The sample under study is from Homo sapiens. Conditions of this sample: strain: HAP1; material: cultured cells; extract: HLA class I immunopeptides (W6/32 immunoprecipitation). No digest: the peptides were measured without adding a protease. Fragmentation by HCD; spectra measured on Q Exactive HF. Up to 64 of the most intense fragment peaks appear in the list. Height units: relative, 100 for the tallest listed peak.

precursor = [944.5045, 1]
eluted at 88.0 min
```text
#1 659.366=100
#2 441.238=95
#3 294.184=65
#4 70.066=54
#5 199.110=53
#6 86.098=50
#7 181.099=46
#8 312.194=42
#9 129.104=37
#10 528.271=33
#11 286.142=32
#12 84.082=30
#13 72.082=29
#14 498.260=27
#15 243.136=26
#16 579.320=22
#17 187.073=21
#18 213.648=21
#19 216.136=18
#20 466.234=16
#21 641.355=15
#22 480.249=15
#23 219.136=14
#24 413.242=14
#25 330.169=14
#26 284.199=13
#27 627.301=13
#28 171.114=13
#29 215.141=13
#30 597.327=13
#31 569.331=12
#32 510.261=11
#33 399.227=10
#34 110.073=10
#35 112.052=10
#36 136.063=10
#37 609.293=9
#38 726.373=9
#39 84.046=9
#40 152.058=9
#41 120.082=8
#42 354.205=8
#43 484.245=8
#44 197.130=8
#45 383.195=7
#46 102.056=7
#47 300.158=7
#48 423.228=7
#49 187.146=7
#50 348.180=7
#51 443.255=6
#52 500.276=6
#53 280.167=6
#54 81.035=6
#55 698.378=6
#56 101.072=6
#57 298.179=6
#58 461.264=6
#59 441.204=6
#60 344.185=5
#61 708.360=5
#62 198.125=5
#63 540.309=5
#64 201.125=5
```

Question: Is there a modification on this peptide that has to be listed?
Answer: No reportable modification.

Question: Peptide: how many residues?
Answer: It contains 9 residues.

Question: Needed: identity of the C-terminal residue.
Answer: That is leucine or isoleucine (L/I).

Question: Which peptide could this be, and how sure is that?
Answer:
  GEVPTIESL (prob. 0.98)

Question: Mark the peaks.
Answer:
659.37	y6
441.24	int(PTIE)
294.18	int(PTI-H2O)
70.07	imm. P
86.10	imm. L/I
312.19	int(PTI)
528.27	int(PTIES)
286.14	b3
72.08	imm. V
579.32	b6-H2O
187.07	b2
466.23	b5-H2O
641.36	y6-H2O
219.14	y2
330.17	y3-H2O
597.33	b6
569.33	a6
726.37	b7
84.05	imm. E-H2O
484.25	b5
383.20	b4
102.06	imm. E
348.18	y3
443.26	y4-H2O
280.17	int(VPT-H2O)
698.38	a7
298.18	int(VPT)
461.26	y4
344.19	int(TIE)
708.36	b7-H2O
201.13	y2-H2O

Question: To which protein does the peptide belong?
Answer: Ras GTPase-activating-like protein IQGAP1 (IQGAP1, P46940), residues 1332 to 1340.

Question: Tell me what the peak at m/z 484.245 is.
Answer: m/z: 484.245 | Ion: b5 | Description: the first 5 residues (GEVPT), charge 1+